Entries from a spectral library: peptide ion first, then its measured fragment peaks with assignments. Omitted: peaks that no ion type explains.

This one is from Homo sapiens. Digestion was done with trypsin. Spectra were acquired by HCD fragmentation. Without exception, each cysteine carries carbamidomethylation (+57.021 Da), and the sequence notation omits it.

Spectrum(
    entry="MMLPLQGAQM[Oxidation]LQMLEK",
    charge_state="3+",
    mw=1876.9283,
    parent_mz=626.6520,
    peaks=[(101.072,340,"imm Q"),(104.054,246,"imm M"),(129.103,264,"y1-18"),(130.087,191,"y1-17"),(147.113,388,"y1"),(235.095,804,"a2"),(258.146,188,"y2-18"),(263.089,999,"b2"),(276.157,256,"y2"),(339.205,377,"int. PLQ"),(376.173,232,"b3"),(389.240,177,"y3"),(520.282,368,"y4"),(648.340,204,"y5"),(908.456,184,"y7")]
)
Probability: 0.99

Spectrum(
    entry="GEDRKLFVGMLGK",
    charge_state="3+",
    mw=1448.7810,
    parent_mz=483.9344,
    peaks=[(120.081,574,"imm F"),(129.102,599,"y1-18"),(130.086,327,"y1-17"),(147.113,294,"y1"),(159.076,183,"a2"),(186.124,195,"y2-18"),(187.071,173,"b2"),(189.069,116,"int. GM"),(204.134,600,"y2"),(317.218,344,"y3"),(341.188,419,"b6-18^2"),(350.193,189,"b6^2"),(400.228,134,"int. DRK"),(401.218,120,"int. VGML"),(423.728,245,"b7^2"),(448.258,133,"y4"),(505.280,999,"y5"),(586.293,418,"b5"),(604.350,658,"y6"),(632.370,173,"y11^2"),(671.383,118,"a6"),(699.381,274,"b6"),(751.418,304,"y7")]
)
Probability: 0.99

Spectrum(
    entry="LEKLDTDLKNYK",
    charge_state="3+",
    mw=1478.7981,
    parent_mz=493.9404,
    peaks=[(129.103,999,"y1-18"),(130.087,121,"y1-17"),(136.076,94,"imm Y"),(147.113,179,"y1"),(215.139,501,"a2"),(242.186,89,"int. KL"),(243.134,199,"b2"),(310.176,132,"y2"),(333.203,676,"y5^2"),(357.212,99,"int. KLD"),(371.229,102,"b3"),(424.219,355,"y3"),(441.240,289,"y7^2"),(445.195,77,"int. LDTD"),(484.318,77,"b4"),(498.754,83,"y8^2"),(534.303,72,"y4-18"),(552.315,305,"y4"),(555.295,257,"y9^2"),(599.340,147,"b5"),(610.337,81,"y10-18^2"),(610.835,144,"y10-17^2"),(619.344,502,"y10^2"),(665.399,179,"y5"),(674.857,175,"y11-18^2"),(683.865,210,"y11^2"),(780.425,139,"y6"),(815.412,140,"b7"),(881.470,156,"y7"),(996.503,228,"y8"),(1109.586,214,"y9")]
)
Probability: 0.99